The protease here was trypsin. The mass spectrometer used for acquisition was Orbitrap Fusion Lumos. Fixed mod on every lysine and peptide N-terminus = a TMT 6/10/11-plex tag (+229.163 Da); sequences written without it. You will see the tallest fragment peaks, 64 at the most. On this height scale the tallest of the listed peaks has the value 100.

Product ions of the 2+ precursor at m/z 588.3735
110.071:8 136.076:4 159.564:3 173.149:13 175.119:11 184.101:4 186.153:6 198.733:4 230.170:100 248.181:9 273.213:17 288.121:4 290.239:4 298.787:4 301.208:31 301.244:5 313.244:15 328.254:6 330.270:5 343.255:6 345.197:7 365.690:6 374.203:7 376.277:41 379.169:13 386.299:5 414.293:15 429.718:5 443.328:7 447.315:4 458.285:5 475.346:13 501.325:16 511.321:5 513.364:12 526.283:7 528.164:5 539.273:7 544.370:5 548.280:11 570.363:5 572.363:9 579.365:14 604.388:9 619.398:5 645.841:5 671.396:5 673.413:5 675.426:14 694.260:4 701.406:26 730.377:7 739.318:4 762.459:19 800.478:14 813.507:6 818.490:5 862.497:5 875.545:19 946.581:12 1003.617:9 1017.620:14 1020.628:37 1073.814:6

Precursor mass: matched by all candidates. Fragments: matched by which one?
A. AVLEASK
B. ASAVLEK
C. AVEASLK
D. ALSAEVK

Choice D (ALSAEVK). Matched b and y fragment ions: 5 for A, 4 for B, 4 for C and 12 for D.

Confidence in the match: 0.99
Annotated peaks: whole tag (230.170), y1 (376.277), b1 (301.208), b5 (701.406), y6 (875.545), y5 (762.459), a1 (273.213), b3 (501.325), b2 (414.293), b6 (800.478), y4 (675.426), prec-18(2+) (579.365), y2 (475.346), b4 (572.363), y3 (604.388), a5 (673.413), a2 (386.299), a4 (544.370), internal SAE (288.121)